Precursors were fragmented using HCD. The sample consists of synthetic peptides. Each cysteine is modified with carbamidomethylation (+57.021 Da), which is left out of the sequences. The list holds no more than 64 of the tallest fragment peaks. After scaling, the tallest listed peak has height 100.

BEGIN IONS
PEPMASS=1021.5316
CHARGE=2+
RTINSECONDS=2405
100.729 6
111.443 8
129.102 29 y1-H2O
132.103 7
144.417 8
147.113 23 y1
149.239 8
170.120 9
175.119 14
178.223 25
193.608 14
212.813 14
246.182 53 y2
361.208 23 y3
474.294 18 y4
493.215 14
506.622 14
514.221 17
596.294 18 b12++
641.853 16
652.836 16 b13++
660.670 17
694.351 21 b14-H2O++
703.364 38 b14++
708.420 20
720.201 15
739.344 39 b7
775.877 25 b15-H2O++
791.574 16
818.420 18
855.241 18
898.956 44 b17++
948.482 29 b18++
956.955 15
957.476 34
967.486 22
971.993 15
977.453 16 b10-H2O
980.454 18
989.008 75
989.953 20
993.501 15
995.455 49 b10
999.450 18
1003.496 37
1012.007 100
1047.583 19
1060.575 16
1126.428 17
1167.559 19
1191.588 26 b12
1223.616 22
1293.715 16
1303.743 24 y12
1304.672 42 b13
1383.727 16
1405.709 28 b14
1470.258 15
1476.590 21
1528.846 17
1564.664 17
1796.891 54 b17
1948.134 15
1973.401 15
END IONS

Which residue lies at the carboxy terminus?
Lysine (K)

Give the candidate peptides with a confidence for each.
RSPGPEDGQAPVLTYIDVK
Est. probability: 99%
Alternatives: -

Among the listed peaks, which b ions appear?
b7, b10, b12, b13, b14, b17 and b18.

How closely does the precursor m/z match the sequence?
Referenced to the computed m/z of 1021.5313, the error is +0.3 ppm.

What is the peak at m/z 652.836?
m/z 652.836 corresponds to b13++, i.e. the first 13 residues (RSPGPEDGQAPVL), charge 2+.